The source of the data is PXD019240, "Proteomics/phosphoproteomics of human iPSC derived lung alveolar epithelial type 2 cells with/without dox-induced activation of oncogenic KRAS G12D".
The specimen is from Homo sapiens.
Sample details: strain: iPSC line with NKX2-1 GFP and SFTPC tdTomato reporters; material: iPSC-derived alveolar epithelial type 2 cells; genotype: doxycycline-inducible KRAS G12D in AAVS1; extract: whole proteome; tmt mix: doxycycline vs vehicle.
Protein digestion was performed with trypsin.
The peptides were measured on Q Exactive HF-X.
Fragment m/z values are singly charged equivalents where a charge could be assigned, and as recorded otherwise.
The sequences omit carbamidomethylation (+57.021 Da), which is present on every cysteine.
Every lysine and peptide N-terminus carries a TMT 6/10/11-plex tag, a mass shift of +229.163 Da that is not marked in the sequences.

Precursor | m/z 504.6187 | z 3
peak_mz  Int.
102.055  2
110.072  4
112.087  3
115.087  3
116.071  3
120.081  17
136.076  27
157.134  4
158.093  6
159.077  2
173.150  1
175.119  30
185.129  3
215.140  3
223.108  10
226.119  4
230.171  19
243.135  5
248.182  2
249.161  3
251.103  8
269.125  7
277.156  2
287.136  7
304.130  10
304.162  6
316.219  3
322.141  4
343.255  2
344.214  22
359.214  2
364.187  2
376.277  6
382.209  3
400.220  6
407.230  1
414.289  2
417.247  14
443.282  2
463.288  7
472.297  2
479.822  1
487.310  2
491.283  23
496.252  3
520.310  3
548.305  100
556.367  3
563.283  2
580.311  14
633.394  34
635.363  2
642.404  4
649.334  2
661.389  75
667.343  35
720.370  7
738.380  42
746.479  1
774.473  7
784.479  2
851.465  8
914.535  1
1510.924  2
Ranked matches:
#1 NFGLIASYLER (99%)
PTMs: only the fixed ones; Molecular formula: C67[13C]4H111N16[15N]O19; Monoisotopic mass: 1510.8347 Da; Intensity explained: 90%; Species: Homo sapiens; Precursor neutral mass: 1510.834 Da; Order not fixed by the main ion series: none
Annotated peaks: immonium E (102.055) | immonium R-NH3 (112.087) | immonium F (120.081) | immonium Y (136.076) | int. IA-CO (157.134) | y1-NH3 (158.093) | int. AS (159.077) | y1 (175.119) | int. IA (185.129) | int. LE-CO (215.140) | int. SY-CO (223.108) | tag ion (230.171) | int. LE (243.135) | int. YL-CO (249.161) | int. SY (251.103) | int. YL (277.156) | y2-NH3 (287.136) | int. ASY-H2O (304.130) | y2 (304.162) | a1 (316.219) | int. ASY (322.141) | b1 (344.214) | int. SYL (364.187) | y3-NH3 (400.220) | y3 (417.247) | a2 (463.288) | b2 (491.283) | a3 (520.310) | b3 (548.305) | y4-NH3 (563.283) | y4 (580.311) | a4 (633.394) | y5-H2O (649.334) | b4 (661.389) | y5 (667.343) | y6-H2O (720.370) | y6 (738.380) | a5 (746.479) | b5 (774.473) | y7 (851.465) | b7-H2O (914.535)